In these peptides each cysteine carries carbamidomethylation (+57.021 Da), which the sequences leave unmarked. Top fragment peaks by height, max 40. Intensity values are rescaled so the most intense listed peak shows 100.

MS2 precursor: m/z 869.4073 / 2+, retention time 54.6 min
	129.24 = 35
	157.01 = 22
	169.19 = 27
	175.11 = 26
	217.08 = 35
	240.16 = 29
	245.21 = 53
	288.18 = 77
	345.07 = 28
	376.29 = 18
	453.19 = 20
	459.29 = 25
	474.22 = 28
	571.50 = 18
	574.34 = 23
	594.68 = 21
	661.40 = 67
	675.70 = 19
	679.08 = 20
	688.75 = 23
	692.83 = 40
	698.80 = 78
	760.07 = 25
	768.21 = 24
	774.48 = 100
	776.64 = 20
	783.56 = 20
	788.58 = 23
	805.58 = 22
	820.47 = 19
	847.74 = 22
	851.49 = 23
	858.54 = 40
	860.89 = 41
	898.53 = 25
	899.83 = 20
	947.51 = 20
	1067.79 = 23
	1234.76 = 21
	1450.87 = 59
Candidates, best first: {"MIVCSCNVLSDGQVR": 0.99}
Elemental formula: C69H120N22O24S3 | Error: -0.4 ppm | Intensity explained: 29% | Bond coverage: 7 of 14 | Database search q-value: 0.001 | Source protein: BFD-like [2Fe-2S]-binding domain-containing protein (TK0001_4212, A0A2N9ATZ2) | Taxon: Methylorubrum extorquens
Identified fragments:
y1: 175.11
a2: 217.08
b2: 245.21
y4: 459.29
y5: 574.34
y6: 661.40
y7: 774.48
b8-NH3: 947.51
y11: 1234.76

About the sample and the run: Source species: Methylorubrum extorquens PA1. Digest: trypsin. Fragmentation by HCD; spectra measured on Orbitrap Fusion. MS2 resolution: low (0.5 m/z tolerance).